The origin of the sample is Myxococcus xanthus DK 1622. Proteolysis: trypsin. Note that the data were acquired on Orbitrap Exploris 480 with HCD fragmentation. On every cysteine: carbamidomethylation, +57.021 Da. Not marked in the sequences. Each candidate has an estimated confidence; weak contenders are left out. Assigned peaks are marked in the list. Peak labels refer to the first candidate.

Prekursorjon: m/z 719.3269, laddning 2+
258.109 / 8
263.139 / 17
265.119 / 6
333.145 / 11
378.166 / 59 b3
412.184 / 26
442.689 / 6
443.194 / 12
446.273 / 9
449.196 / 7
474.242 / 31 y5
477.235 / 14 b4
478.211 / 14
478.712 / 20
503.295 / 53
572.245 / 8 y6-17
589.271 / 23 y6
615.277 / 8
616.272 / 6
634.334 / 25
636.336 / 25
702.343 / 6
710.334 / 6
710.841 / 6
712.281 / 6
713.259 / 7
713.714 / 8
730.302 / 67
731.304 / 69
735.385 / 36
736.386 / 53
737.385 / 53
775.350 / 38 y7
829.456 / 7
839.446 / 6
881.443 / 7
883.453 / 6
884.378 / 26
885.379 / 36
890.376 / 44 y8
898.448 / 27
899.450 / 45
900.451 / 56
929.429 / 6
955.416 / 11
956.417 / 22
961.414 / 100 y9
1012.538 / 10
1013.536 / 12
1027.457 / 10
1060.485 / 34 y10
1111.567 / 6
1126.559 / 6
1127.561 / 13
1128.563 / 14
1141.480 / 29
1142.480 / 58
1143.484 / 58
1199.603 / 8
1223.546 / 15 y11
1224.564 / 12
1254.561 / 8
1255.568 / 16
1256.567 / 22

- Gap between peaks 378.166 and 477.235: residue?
  A residue mass of 99.068, that of valine (V), matches the observed gap of 99.069.

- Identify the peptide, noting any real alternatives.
  DVYVADWDGGNAR - almost certain
Likely co-fragmented peptide: RAEEEDPGAADLYTMGTVAR [z=3] - y4 446.273, y5 503.295, b5 615.277, y6 634.334, b6 730.302, y7 735.385, b8 884.378, y8 898.448, b9 955.416, y10 1126.559, b11 1141.480, b12 1254.561